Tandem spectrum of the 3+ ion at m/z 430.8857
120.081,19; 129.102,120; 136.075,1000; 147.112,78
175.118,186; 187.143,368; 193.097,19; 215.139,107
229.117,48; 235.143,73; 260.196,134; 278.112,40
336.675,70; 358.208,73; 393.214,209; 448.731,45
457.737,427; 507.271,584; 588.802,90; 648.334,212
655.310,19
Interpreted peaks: 136.075 (imm Y), 175.118 (y1), 229.117 (int. VE), 278.112 (b3), 336.675 (y5(2+)), 393.214 (y6(2+)), 448.731 (y7-18(2+)), 457.737 (y7(2+)), 507.271 (y8(2+)), 588.802 (y9(2+)), 655.310 (y5-17)
Top hit: GGYVELPERDR
How sure: 99%
Modified residues: none
Elemental formula: C55H87N17O19
Calculated monoisotopic mass: 1289.6364 Da
Mass error: -0.9 ppm
Bonds covered: 6 of 10
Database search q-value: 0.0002
Source protein: Ribosomal RNA large subunit methyltransferase M (rlmM, Q88L23)
Protein's organism: Pseudomonas putida

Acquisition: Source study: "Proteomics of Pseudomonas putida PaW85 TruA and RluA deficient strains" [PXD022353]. Sample: Pseudomonas putida KT2440. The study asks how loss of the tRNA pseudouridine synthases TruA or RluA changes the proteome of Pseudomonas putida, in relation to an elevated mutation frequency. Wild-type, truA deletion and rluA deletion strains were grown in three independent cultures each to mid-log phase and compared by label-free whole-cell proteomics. Conditions of this sample: strain: PaW85 (KT2440 isogenic); material: whole cells; genotype: rluA deletion; medium: M9 glucose + casamino acids; time: mid-log phase. Peptides were produced with trypsin as the protease. Recorded on LTQ Orbitrap XL.